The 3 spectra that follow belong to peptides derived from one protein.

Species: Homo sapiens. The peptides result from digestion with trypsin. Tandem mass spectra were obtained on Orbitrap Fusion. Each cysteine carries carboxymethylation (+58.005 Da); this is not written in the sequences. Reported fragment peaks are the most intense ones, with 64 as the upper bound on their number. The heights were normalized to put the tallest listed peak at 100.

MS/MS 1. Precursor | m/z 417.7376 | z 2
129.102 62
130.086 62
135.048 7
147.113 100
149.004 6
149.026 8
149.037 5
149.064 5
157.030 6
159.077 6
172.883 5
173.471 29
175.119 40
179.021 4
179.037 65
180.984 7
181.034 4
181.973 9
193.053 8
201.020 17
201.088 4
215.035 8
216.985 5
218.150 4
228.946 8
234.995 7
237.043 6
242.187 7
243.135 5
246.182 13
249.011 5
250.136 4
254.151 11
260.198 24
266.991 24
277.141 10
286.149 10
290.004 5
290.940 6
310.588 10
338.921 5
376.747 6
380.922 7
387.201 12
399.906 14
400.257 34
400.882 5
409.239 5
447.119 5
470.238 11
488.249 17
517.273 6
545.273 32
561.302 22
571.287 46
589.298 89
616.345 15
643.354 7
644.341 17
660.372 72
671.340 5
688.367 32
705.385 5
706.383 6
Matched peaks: 147.113 -> y1 +K, 246.182 -> y2 +V, 387.201 -> b3 +RTE, 488.249 -> b4 +T, 589.298 -> b5 +T, 688.367 -> b6 +V, 129.102 -> y1-H2O, 130.086 -> y1-NH3, 470.238 -> b4-H2O, 571.287 -> b5-H2O, 286.149 -> b5-H2O(2+), 671.340 -> b6-NH3, 561.302 -> a5, 660.372 -> a6
Proposed peptide: RTETTVK [85%]

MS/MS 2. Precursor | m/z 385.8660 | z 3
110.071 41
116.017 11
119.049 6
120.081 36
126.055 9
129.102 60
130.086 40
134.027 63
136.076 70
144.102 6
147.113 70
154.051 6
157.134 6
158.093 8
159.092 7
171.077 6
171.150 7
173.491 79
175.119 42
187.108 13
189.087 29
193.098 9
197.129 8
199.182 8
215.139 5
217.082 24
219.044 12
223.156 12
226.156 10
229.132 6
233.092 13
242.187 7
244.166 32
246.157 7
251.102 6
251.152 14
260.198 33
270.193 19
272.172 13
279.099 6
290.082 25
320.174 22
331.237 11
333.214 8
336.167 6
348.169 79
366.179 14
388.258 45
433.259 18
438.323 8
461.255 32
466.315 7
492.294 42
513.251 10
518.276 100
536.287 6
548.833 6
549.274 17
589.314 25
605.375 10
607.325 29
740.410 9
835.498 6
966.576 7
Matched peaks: 147.113 -> y1 +K, 260.198 -> y2 +L, 331.237 -> y3 +A, 388.258 -> y4 +G, 549.274 -> y5 +C, 366.179 -> b3 +EVH, 536.287 -> b5 +LG, 607.325 -> b6 +A, 129.102 -> y1-H2O, 130.086 -> y1-NH3, 242.187 -> y2-H2O, 348.169 -> b3-H2O, 461.255 -> b4-H2O, 518.276 -> b5-H2O, 589.314 -> b6-H2O, 290.082 -> internal GAC, 110.071 -> H immonium
Proposed peptide: EVHLGACGALK [99%]

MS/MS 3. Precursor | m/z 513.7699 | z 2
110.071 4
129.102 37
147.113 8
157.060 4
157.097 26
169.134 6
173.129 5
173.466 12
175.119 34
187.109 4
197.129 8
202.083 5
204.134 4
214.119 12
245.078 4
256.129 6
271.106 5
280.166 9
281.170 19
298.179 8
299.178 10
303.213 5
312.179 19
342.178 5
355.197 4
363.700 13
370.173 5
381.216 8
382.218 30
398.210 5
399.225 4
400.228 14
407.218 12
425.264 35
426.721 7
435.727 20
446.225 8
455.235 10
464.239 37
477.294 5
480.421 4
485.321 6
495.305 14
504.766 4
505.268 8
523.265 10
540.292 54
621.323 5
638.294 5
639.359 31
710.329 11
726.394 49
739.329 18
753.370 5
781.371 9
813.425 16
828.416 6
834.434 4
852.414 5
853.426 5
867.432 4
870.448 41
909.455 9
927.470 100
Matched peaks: 175.119 -> y1 +R, 312.179 -> y2 +H, 425.264 -> y3 +L, 540.292 -> y4 +D, 639.359 -> y5 +V, 726.394 -> y6 +S, 363.700 -> y6(2+), 813.425 -> y7 +S, 407.218 -> y7(2+), 870.448 -> y8 +G, 435.727 -> y8(2+), 927.470 -> y9 +G, 464.239 -> y9(2+), 157.097 -> b2 +VG, 214.119 -> b3 +G, 426.721 -> b9(2+), 523.265 -> y4-NH3, 398.210 -> y7-H2O(2+), 853.426 -> y8-NH3, 909.455 -> y9-H2O, 455.235 -> y9-H2O(2+), 370.173 -> b5-H2O, 129.102 -> a2, 504.766 -> precursor-H2O(2+), 187.109 -> internal SV, 202.083 -> internal GGS, 110.071 -> H immonium
Proposed peptide: VGGSSVDLHR [99%]

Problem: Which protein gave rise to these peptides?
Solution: Catenin delta-1 (CTNND1, O60716).

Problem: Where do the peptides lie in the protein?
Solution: RTETTVK (136-142), VGGSSVDLHR (265-274), EVHLGACGALK (423-433).

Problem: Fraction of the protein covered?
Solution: Sequence coverage: 28/968 residues, 3%.